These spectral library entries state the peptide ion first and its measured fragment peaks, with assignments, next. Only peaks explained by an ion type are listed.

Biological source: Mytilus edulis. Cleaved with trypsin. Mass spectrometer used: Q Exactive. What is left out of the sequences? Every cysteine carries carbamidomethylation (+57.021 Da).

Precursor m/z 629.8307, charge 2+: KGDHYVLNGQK
101.071 = 22 (immonium Q)
110.072 = 46 (immonium H)
129.102 = 100 (y1-H2O)
130.086 = 42 (y1-NH3)
136.076 = 8 (immonium Y)
147.112 = 51 (y1)
253.094 = 6 (internal-DH)
257.160 = 6 (y2-H2O)
258.144 = 10 (y2-NH3)
275.169 = 6 (y2)
301.149 = 22 (b3)
310.114 = 6 (internal-GDH)
332.193 = 20 (y3)
429.209 = 7 (y4-NH3)
438.209 = 23 (b4)
446.235 = 26 (y4)
559.318 = 25 (y5)
573.281 = 17 (a5)
601.271 = 24 (b5)
620.820 = 6 (prec-H2O²⁺)
621.320 = 29 (prec-NH3²⁺)
658.386 = 19 (y6)
700.342 = 32 (b6)
804.422 = 7 (y7-NH3)
813.425 = 31 (b7)
821.447 = 24 (y7)
958.514 = 8 (y8)
984.485 = 7 (b9)
1112.549 = 7 (b10)
1113.528 = 8 (y10-NH3)
1130.544 = 8 (y10)
Match confidence: high, 99%